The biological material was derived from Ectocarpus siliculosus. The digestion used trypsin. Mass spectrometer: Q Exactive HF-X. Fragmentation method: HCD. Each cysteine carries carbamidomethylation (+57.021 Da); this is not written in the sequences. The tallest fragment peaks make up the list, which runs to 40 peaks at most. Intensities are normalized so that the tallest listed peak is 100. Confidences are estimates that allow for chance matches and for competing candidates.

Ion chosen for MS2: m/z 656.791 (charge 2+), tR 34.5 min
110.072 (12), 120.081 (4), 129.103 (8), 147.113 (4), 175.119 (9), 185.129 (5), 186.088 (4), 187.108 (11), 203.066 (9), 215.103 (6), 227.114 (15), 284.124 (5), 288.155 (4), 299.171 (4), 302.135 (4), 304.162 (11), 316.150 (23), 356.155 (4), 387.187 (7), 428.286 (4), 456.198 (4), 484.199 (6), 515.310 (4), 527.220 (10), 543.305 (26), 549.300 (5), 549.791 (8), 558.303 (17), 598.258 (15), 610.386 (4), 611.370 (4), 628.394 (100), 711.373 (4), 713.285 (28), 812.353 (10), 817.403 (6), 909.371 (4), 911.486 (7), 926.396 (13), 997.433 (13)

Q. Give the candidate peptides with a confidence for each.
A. SDIANVDAGNEHA - 0.99

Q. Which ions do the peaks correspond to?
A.
227.114,y2+
356.155,y3+
527.220,y5+
598.258,y6+
713.285,y7+
812.353,y8+
926.396,y9+
997.433,y10+
203.066,b2+
316.150,b3+
387.187,b4+
909.371,y9-NH3+
484.199,b5-NH3+
288.155,a3+
299.171,IAN internal
110.072,imm(H)

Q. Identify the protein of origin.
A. GDP-mannose 4,6-dehydratase (Esi_0009_0070, D8LTN7), residues 339 to 351.

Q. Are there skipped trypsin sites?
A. No.

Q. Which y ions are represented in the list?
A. y2, y3, y5, y6, y7, y8, y9 and y10.

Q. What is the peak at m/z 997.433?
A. The peak at m/z 997.433 is y10+: the last 10 residues (ANVDAGNEHA), charge 1+.